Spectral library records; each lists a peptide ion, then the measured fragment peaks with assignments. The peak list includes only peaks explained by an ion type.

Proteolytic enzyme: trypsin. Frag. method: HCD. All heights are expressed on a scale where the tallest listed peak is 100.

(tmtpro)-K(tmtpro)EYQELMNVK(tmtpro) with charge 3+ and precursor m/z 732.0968
451.320, 100% (y1)
643.866, 77% (b5++)
700.408, 46% (b6++)
664.432, 43% (y3)
550.389, 33% (y2)
795.473, 33% (y4)
305.215, 32% (intact tag)
579.345, 28% (b4++)
1019.581, 26% (y6-H2O)
823.450, 23% (b8++ iso1)
822.950, 21% (b8++)
433.784, 19% (b2++)
765.929, 15% (b7++)
515.316, 14% (b3++)
908.556, 14% (y5)
737.517, 9% (b1)
1286.728, 8% (b5)
369.262, 8% (b1++)
1037.599, 7% (y6)
872.489, 7% (b9++)
726.423, 7% (prec-NH3+++)
866.560, 7% (b2)
136.076, 5% (imm(Y))
647.406, 5% (y3-NH3)
246.091, 5% (MN internal)
1399.817, 4% (b6)
Certainty: 0.99